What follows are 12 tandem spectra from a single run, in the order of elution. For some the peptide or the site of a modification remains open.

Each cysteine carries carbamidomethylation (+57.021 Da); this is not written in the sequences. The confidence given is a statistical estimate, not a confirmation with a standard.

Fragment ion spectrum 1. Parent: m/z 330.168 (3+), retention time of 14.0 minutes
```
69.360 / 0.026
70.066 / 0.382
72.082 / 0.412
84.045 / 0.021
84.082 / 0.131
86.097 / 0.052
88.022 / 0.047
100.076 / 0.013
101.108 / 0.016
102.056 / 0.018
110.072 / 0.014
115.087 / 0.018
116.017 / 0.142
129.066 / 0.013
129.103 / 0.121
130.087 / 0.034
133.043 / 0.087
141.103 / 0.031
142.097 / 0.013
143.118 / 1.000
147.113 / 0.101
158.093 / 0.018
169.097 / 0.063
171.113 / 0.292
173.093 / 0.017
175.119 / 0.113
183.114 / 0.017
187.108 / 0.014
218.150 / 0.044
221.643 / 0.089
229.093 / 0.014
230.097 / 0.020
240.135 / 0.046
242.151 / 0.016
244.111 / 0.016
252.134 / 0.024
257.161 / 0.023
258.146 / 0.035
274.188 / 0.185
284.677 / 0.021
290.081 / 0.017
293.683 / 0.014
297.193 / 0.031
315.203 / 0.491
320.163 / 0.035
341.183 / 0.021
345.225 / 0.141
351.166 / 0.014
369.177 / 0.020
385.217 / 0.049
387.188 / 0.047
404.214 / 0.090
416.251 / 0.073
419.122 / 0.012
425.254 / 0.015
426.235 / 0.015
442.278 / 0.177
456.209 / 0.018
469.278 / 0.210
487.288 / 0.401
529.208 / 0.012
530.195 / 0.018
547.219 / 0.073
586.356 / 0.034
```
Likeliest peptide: KEECPAVR
P(correct): 99%
Could also be: none found
Ion assignments:
- 70.066: imm(P)
- 72.082: imm(V)
- 84.045: imm(E-18)
- 84.082: imm(K-17)
- 101.108: a1
- 102.056: imm(E)
- 133.043: imm(C(cam))
- 158.093: y1-17
- 175.119: y1
- 221.643: y4^2
- 240.135: b2-18
- 257.161: y2-17
- 258.146: b2
- 274.188: y2
- 345.225: y3
- 369.177: b3-18
- 387.188: b3
- 419.122: int EEC
- 425.254: y4-17
- 442.278: y4
- 529.208: b4-18
- 530.195: b4-17
- 547.219: b4

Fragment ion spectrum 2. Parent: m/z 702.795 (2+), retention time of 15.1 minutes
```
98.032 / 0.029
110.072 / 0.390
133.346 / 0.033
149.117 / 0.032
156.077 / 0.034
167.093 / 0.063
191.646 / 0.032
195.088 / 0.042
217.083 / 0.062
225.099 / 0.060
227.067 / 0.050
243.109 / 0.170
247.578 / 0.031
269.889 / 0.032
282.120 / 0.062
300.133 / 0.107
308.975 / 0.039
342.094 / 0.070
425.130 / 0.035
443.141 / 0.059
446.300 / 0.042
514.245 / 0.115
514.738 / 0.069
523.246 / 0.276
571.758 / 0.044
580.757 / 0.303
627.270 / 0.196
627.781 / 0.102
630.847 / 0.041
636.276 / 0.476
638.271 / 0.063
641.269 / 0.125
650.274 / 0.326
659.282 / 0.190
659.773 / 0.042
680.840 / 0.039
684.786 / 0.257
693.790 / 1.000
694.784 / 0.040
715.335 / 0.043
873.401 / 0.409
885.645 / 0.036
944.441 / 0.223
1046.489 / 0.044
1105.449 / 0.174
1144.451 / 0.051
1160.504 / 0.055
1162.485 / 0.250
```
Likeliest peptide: EDDTAGTRMQGHS
P(correct): 99%
Could also be: none found
Ion assignments:
- 110.072: imm(H)
- 167.093: int GH-28
- 195.088: int GH
- 217.083: a2
- 225.099: y2-18
- 227.067: b2-18
- 243.109: y2
- 282.120: y3-18
- 300.133: y3
- 342.094: b3-18
- 443.141: b4-18
- 514.245: y10-18^2
- 514.738: y10-17^2
- 523.246: y10^2
- 571.758: y11-18^2
- 580.757: y11^2
- 638.271: y12^2
- 641.269: b12-18^2
- 650.274: b12^2
- 693.790: p-18^2
- 715.335: y6
- 873.401: y8
- 944.441: y9
- 1105.449: b10
- 1144.451: b11-18
- 1160.504: y11
- 1162.485: b11

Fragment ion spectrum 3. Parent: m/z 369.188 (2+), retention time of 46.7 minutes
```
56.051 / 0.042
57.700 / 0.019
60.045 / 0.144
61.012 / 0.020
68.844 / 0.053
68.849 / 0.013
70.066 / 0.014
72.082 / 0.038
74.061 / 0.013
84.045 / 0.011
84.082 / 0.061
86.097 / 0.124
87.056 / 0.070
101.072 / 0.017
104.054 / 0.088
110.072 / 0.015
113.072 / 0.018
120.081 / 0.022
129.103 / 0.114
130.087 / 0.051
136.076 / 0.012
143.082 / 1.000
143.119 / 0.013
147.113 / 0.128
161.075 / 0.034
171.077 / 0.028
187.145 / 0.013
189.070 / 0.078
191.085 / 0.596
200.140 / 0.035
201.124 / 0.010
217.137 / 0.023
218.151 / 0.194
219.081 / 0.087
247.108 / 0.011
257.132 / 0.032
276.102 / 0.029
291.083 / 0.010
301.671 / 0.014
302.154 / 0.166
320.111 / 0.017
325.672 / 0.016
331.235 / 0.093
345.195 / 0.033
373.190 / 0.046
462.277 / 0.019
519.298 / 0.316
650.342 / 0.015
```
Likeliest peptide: SMGMLAK
P(correct): 99%
Could also be: none found
Ion assignments:
- 60.045: a1
- 84.082: imm(K-17)
- 86.097: imm(L/I)
- 104.054: imm(M)
- 129.103: y1-18
- 130.087: y1-17
- 147.113: y1
- 161.075: int MG-28
- 189.070: int MG
- 191.085: a2
- 200.140: y2-18
- 201.124: y2-17
- 218.151: y2
- 219.081: b2
- 276.102: b3
- 302.154: int GML
- 320.111: int MGM
- 325.672: y6^2
- 331.235: y3
- 373.190: int GMLA
- 462.277: y4
- 519.298: y5
- 650.342: y6

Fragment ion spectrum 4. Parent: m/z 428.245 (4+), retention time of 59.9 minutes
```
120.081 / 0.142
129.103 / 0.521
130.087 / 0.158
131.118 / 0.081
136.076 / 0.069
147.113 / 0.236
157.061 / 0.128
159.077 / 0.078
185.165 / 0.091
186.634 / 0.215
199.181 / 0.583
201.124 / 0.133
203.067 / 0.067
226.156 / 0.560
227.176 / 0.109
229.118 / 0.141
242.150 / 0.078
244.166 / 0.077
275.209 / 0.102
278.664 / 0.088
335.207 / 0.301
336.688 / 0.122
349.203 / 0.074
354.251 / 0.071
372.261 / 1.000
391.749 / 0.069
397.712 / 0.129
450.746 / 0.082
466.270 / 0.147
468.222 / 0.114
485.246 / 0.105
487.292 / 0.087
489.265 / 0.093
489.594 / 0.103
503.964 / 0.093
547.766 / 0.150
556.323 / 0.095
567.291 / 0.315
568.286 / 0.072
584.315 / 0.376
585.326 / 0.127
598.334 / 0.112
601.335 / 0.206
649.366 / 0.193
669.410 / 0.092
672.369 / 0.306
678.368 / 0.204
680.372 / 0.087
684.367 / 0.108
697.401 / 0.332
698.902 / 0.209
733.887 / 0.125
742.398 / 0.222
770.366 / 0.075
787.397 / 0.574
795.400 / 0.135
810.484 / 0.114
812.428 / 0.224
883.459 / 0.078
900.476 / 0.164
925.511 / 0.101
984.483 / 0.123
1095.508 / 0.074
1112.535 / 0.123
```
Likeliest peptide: ILQERAVLDANDPKK
P(correct): 99%
Could also be: none found
Ion assignments:
- 129.103: y1-18
- 130.087: y1-17
- 147.113: y1
- 186.634: y3^2
- 199.181: a2
- 201.124: int LD-28
- 226.156: int PK
- 227.176: b2
- 229.118: int LD
- 242.150: int LQ
- 275.209: y2
- 336.688: y6^2
- 354.251: y3-18
- 372.261: y3
- 450.746: y8^2
- 466.270: b4-18
- 485.246: int QERA
- 487.292: y4
- 601.335: y5
- 672.369: y6
- 678.368: y12^2
- 733.887: y13-17^2
- 742.398: y13^2
- 770.366: y7-17
- 787.397: y7
- 810.484: b7
- 883.459: y8-17
- 900.476: y8

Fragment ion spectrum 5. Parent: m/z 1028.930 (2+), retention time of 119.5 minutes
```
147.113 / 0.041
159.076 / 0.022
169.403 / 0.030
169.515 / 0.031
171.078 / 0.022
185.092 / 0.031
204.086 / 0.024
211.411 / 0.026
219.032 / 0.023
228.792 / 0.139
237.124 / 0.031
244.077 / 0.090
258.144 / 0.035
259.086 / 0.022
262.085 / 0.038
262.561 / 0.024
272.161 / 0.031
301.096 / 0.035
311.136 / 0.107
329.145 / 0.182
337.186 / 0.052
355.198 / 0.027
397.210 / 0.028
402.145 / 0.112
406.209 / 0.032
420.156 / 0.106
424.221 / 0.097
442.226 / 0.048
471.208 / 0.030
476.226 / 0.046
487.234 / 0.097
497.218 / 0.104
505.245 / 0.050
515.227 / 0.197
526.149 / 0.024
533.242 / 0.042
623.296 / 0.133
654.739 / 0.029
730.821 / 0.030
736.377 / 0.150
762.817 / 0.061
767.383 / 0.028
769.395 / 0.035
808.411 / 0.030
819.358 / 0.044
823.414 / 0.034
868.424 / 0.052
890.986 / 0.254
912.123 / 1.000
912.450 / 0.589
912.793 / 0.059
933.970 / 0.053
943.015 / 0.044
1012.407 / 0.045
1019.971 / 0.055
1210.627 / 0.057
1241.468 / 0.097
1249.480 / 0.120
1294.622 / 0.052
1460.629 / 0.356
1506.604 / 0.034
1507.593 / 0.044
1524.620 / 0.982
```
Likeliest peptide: GTCTLPSVNDMM(ox)DDIDEK
P(correct): 45%
Could also be: GTCTLPSVNDM(ox)MDDIDEK (45%)
The doubt is over which residue is modified.
Ion assignments for the leading candidate:
- 147.113: y1
- 159.076: b2
- 258.144: y2-18
- 301.096: b3-18
- 329.145: int VND
- 402.145: b4-18
- 420.156: b4
- 487.234: y4-17
- 505.245: a5
- 515.227: b5-18
- 533.242: b5
- 730.821: y13-64^2
- 762.817: y13^2
- 819.358: y14^2
- 1012.407: y8
- 1241.468: y10
- 1460.629: y13-64
- 1506.604: y13-18
- 1507.593: y13-17
- 1524.620: y13

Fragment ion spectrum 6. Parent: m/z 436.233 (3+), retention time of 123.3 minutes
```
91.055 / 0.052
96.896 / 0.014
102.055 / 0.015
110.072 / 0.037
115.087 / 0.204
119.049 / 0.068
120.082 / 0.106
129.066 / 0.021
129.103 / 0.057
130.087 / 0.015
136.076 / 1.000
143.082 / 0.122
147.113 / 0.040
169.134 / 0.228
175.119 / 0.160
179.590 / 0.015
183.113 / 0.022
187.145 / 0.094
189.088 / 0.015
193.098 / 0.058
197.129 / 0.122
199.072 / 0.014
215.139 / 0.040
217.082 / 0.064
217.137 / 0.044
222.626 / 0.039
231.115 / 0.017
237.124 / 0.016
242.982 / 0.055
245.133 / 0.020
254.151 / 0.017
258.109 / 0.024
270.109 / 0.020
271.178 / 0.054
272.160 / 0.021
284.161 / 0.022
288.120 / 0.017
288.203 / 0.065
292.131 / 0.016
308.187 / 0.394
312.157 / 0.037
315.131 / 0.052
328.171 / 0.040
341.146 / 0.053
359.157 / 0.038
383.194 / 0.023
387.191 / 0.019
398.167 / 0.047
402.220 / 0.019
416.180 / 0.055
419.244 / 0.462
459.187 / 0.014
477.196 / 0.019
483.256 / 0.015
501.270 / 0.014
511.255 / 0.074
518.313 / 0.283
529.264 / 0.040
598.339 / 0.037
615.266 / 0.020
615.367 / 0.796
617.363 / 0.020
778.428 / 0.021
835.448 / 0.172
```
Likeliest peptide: AADTIGYPVMIR
P(correct): 99%
Could also be: none found
Ion assignments:
- 115.087: a2
- 136.076: imm(Y)
- 143.082: b2
- 169.134: int PV-28
- 175.119: y1
- 187.145: int TI-28
- 189.088: int DT-28
- 197.129: int PV
- 199.072: int DT-18
- 215.139: int TI
- 217.082: int DT
- 217.137: int MI-28
- 231.115: int VM
- 245.133: int MI
- 254.151: int TIG-18
- 258.109: b3
- 270.109: int ADT-18
- 271.178: y2-17
- 272.160: int TIG
- 288.120: int ADT
- 288.203: y2
- 308.187: y5^2
- 328.171: int PVM
- 341.146: b4-18
- 359.157: b4
- 387.191: int DTIG
- 402.220: y3-17
- 419.244: y3
- 501.270: a6
- 511.255: b6-18
- 518.313: y4
- 529.264: b6
- 598.339: y5-17
- 615.367: y5
- 778.428: y6
- 835.448: y7

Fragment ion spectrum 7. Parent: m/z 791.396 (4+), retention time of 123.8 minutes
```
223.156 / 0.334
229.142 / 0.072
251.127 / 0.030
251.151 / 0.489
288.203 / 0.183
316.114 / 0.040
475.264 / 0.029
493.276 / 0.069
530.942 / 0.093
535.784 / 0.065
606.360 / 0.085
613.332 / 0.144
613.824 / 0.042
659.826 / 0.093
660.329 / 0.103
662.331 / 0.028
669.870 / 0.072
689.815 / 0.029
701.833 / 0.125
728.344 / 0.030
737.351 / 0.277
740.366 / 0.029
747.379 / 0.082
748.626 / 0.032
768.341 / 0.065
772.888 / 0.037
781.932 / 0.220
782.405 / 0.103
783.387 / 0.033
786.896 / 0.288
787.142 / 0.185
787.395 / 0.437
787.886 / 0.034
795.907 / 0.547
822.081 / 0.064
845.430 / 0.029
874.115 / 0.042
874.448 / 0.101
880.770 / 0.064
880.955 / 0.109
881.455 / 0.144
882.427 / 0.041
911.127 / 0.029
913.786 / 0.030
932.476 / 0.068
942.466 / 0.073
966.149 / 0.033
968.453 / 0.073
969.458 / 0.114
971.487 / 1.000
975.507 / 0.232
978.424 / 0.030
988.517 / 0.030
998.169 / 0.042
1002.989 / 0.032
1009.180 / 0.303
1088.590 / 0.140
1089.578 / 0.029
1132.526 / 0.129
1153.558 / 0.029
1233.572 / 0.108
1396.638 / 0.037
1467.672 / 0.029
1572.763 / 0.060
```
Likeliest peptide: HLSSVSRVYEEDAVPGLTPCRFTGSEIR
P(correct): 90%
Could also be: none found
Ion assignments:
- 223.156: a2
- 251.151: b2
- 288.203: y2
- 316.114: int EDA
- 530.942: y14^3
- 662.331: y11^2
- 701.833: b12^2
- 728.344: b13-18^2
- 737.351: b13^2
- 747.379: y13^2
- 786.896: b14^2
- 787.142: p-17^4
- 787.395: y14-17^2
- 795.907: y14^2
- 845.430: y15^2
- 880.955: y16^2
- 881.455: y16^2 iso1
- 942.466: y25^3
- 971.487: y26^3
- 1002.989: y18^2
- 1009.180: y27^3
- 1572.763: b14
Further peaks fit a co-eluting peptide: ELLHLGCNVVIASR (2+), giving b4 493.276, b5 606.360, y9 975.507, y10 1088.590

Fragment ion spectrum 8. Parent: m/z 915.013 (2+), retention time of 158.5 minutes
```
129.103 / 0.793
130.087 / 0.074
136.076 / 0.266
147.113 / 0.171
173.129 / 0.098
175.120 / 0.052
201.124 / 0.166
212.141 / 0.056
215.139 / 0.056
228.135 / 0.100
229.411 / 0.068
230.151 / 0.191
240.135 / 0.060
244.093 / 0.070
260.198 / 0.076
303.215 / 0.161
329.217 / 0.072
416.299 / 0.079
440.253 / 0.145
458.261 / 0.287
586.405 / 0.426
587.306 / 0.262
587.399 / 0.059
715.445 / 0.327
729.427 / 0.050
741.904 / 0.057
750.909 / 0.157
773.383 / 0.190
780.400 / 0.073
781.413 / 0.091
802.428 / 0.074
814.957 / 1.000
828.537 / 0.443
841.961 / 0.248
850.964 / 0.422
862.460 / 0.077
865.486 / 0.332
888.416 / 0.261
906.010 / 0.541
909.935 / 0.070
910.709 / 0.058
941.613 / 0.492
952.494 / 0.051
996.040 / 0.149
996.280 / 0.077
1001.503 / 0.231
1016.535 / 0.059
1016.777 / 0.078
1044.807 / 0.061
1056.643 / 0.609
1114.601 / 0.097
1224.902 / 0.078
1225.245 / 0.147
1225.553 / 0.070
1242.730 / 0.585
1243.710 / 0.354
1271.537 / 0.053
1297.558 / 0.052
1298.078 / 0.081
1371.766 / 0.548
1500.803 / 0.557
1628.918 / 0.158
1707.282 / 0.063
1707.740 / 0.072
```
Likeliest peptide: VTKEEWDIIEGLIRK
P(correct): 99%
Could also be: none found
Ion assignments:
- 129.103: y1-18
- 130.087: y1-17
- 147.113: y1
- 173.129: a2
- 201.124: b2
- 212.141: int TK-18
- 230.151: int TK
- 303.215: y2
- 329.217: b3
- 416.299: y3
- 440.253: b4-18
- 458.261: b4
- 586.405: y5
- 587.306: b5
- 715.445: y6
- 741.904: y12-18^2
- 750.909: y12^2
- 773.383: b6
- 814.957: y13^2
- 828.537: y7
- 841.961: b14^2
- 865.486: y14^2
- 888.416: b7
- 906.010: p-18^2
- 941.613: y8
- 1001.503: b8
- 1056.643: y9
- 1242.730: y10
- 1371.766: y11
- 1500.803: y12
- 1628.918: y13

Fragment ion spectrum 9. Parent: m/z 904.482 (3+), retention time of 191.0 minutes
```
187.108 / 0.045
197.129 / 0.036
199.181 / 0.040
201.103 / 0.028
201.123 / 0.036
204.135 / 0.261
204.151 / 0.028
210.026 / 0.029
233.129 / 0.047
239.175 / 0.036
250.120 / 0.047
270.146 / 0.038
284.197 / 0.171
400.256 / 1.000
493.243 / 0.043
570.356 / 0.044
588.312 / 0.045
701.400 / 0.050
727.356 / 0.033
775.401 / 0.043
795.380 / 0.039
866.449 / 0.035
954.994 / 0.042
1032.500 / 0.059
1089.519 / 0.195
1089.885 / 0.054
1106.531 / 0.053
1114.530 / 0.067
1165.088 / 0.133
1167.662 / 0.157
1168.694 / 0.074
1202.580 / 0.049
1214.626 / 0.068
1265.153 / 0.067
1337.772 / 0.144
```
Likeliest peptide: AIVVTDGERILGLGDLGCNGMGIPVGK
P(correct): 90%
Could also be: none found
Ion assignments:
- 187.108: y2-17
- 197.129: int PV
- 201.123: int VT
- 204.135: y2
- 284.197: b3
- 400.256: y4
- 570.356: y6
- 701.400: y7
- 954.994: y19-18^2
- 1032.500: y10
- 1089.519: y11
- 1165.088: y23^2
- 1167.662: b11
- 1202.580: y12
- 1214.626: y24^2
- 1337.772: b13

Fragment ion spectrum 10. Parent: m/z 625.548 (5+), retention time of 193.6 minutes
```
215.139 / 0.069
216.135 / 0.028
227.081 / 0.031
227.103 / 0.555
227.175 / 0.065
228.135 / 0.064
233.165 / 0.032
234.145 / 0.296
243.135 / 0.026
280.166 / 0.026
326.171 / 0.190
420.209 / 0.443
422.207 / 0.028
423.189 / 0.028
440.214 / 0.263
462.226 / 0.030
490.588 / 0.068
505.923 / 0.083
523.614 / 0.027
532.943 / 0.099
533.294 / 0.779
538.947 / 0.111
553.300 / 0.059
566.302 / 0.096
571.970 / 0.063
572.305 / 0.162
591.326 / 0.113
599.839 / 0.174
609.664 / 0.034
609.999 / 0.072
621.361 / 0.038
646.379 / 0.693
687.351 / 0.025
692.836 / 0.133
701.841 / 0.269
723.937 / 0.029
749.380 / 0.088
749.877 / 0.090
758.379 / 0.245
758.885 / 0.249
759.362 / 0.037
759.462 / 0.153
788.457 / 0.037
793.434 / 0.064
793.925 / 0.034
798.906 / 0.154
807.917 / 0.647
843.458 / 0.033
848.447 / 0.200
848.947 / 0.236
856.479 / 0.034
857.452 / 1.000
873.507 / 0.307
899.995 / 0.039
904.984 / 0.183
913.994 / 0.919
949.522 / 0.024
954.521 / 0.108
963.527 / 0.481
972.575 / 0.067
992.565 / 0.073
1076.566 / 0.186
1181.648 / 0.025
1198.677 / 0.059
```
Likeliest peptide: EIVEHLSERGHDIVVLVPEVNLLLGESK
P(correct): 99%
Could also be: none found
Ion assignments:
- 215.139: a2
- 216.135: y2-18
- 227.103: int PE
- 227.175: int LL
- 228.135: int NL
- 234.145: y2
- 243.135: b2
- 326.171: int VPE
- 420.209: y4
- 440.214: int PEVN
- 505.923: b13^3
- 533.294: y5
- 538.947: b14^3
- 553.300: int PEVNL
- 571.970: b15^3
- 591.326: y11-17^2
- 599.839: y11^2
- 609.664: b16^3
- 609.999: b16^3 iso1
- 646.379: y6
- 692.836: b12-18^2
- 701.841: b12^2
- 749.380: b13-18^2
- 749.877: b13-17^2
- 758.379: b13^2
- 758.885: b13^2 iso1
- 759.462: y7
- 798.906: b14-18^2
- 807.917: b14^2
- 848.447: b15-18^2
- 848.947: b15-18^2 iso1
- 856.479: y8-17
- 857.452: b15^2
- 873.507: y8
- 904.984: b16-18^2
- 913.994: b16^2
- 954.521: b17-18^2
- 963.527: b17^2
- 972.575: y9
- 1076.566: b19^2
- 1181.648: y11-17
- 1198.677: y11

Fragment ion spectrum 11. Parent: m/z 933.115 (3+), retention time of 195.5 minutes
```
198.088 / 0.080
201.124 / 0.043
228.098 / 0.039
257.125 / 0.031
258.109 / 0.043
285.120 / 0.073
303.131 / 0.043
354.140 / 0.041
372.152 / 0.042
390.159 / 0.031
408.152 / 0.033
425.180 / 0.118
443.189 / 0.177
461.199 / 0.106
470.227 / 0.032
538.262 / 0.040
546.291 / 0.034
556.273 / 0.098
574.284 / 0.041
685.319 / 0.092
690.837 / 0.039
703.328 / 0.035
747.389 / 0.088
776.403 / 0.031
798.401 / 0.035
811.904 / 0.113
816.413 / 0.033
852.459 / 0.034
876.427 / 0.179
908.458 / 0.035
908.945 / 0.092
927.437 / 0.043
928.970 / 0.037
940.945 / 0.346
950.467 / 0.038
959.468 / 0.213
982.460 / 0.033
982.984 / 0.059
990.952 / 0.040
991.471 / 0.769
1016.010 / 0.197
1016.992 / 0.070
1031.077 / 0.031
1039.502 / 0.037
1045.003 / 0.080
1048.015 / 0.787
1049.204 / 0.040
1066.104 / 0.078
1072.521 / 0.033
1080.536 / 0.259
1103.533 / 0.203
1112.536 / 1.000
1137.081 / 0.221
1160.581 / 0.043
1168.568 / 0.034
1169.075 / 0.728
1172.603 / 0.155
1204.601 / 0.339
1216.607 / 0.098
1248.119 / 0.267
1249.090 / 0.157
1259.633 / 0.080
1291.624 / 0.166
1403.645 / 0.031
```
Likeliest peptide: GSASSALELTEEELATAEAVRSSWM(ox)R
P(correct): 90%
Could also be: none found
Ion assignments:
- 198.088: b3-18
- 285.120: b4-18
- 303.131: b4
- 372.152: b5-18
- 390.159: b5
- 443.189: b6-18
- 461.199: b6
- 546.291: a7
- 556.273: b7-18
- 574.284: b7
- 685.319: b8-18
- 690.837: y12^2
- 703.328: b8
- 747.389: y13^2
- 798.401: b9-18
- 811.904: y14^2
- 816.413: b9
- 876.427: y15^2
- 908.945: y16-64^2
- 927.437: p-17^3
- 940.945: y16^2
- 959.468: y17-64^2
- 982.460: y17-18^2
- 991.471: y17^2
- 1016.010: y18-64^2
- 1039.502: y18-17^2
- 1048.015: y18^2
- 1080.536: y19-64^2
- 1103.533: y19-18^2
- 1112.536: y19^2
- 1137.081: y20-64^2
- 1169.075: y20^2
- 1172.603: y21-64^2
- 1204.601: y21^2
- 1248.119: y22^2
- 1259.633: y23-64^2
- 1291.624: y23^2

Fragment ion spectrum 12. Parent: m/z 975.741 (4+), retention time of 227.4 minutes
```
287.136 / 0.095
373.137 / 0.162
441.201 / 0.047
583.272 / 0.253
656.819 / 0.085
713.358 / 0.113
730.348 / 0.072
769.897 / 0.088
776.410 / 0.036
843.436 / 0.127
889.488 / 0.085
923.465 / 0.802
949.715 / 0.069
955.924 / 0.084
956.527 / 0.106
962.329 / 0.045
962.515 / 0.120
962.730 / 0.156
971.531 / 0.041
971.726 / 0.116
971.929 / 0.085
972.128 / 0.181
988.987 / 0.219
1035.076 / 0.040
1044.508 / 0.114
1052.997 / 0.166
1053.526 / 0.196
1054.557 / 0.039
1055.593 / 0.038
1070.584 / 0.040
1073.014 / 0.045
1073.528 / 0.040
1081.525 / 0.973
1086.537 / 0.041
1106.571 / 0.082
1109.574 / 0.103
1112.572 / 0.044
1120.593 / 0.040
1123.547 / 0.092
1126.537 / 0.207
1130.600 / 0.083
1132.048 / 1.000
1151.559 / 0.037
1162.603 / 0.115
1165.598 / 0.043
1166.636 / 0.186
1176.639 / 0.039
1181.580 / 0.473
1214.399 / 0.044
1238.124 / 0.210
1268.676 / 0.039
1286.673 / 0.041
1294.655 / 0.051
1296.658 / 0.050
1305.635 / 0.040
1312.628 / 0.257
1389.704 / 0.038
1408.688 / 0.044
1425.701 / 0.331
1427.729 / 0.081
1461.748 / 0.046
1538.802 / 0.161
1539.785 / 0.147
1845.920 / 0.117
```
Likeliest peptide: GGEEPLPEGLFWLLVTGQMPTEEQVSWLSREWAK
P(correct): 90%
Could also be: none found
Ion assignments:
- 287.136: int TGQ
- 373.137: b4
- 583.272: b6
- 776.410: y6
- 889.488: y7
- 923.465: y15^2
- 988.987: y16^2
- 1044.508: y17-17^2
- 1052.997: y17^2
- 1073.014: y18-17^2
- 1081.525: y18^2
- 1106.571: y28^3
- 1123.547: y19-17^2
- 1126.537: b11
- 1132.048: y19^2
- 1162.603: y9
- 1181.580: y20^2
- 1238.124: y21^2
- 1294.655: y22^2
- 1312.628: b12
- 1389.704: y11
- 1425.701: b13
- 1538.802: b14
- 1845.920: y15

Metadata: Origin (species): Mus musculus. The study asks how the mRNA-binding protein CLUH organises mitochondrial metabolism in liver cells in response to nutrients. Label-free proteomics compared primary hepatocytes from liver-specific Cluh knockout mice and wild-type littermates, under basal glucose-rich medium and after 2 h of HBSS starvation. Sample details: material: primary hepatocytes; genotype: liver-specific Cluh knockout. Peptides were generated by digestion with trypsin. Tandem mass spectra were obtained on Q Exactive by means of HCD fragmentation.